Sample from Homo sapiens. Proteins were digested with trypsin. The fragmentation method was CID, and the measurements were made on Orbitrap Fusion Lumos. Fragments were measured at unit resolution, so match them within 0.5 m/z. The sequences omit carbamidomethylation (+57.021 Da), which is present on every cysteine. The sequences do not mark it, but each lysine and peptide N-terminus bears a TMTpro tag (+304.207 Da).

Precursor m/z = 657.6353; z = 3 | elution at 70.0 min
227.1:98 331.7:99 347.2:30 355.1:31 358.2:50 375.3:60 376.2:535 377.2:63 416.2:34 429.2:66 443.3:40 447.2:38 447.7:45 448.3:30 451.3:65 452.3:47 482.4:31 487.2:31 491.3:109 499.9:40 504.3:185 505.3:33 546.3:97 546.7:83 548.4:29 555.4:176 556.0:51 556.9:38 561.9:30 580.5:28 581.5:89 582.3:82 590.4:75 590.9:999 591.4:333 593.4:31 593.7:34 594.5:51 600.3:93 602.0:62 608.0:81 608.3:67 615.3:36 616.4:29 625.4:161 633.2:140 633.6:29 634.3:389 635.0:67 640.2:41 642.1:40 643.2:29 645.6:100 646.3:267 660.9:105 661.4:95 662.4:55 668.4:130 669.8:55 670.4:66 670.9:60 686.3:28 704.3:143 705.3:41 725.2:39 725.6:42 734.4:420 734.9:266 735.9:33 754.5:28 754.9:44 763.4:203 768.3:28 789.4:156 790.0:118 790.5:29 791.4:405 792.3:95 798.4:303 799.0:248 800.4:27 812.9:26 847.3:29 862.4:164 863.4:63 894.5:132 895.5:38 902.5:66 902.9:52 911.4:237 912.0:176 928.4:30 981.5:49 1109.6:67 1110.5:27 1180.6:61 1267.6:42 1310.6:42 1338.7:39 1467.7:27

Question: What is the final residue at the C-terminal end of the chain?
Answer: Residue: methionine (M).

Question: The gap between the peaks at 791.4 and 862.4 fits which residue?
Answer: The interval measures 71.0 and matches alanine (A), residue mass 71.0.

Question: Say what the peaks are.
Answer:
| m/z | ion |
|---|---|
| 358.2 | y3-H2O+ |
| 376.2 | y3+ |
| 377.2 | y3+ M+1 |
| 491.3 | b6++ |
| 504.3 | y4+ |
| 505.3 | y4+ M+1 |
| 546.3 | b7-H2O++ |
| 555.4 | b7++ |
| 581.5 | b2+ |
| 590.9 | b8++ |
| 615.3 | y5-H2O+ |
| 625.4 | b9-H2O++ |
| 633.2 | y5+ |
| 634.3 | b9++ |
| 660.9 | b10-H2O++ |
| 668.4 | b3+ |
| 669.8 | b10++ |
| 686.3 | y6-H2O+ |
| 704.3 | y6+ |
| 705.3 | y6+ M+1 |
| 734.4 | b11++ |
| 789.4 | b12-H2O++ |
| 791.4 | y7+ |
| 792.3 | y7+ M+1 |
| 798.4 | b12++ |
| 862.4 | y8+ |
| 863.4 | y8+ M+1 |
| 894.5 | b5+ |
| 895.5 | b5+ M+1 |
| 911.4 | b14++ |
| 981.5 | b6+ |
| 1109.6 | b7+ |
| 1110.5 | b7+ M+1 |
| 1180.6 | b8+ |
| 1267.6 | b9+ |
| 1338.7 | b10+ |
| 1467.7 | b11+ |

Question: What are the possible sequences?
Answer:
1) FESPESQASAEQPEM - secure

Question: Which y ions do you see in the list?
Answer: y3, y4, y5, y6, y7 and y8.

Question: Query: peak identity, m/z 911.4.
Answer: Peak m/z 911.4 -> b14++: the first 14 residues (FESPESQASAEQPE), charge 2+.

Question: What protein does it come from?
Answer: Vacuolar protein sorting-associated protein 26A (VPS26A, O75436), residues 313 to 327.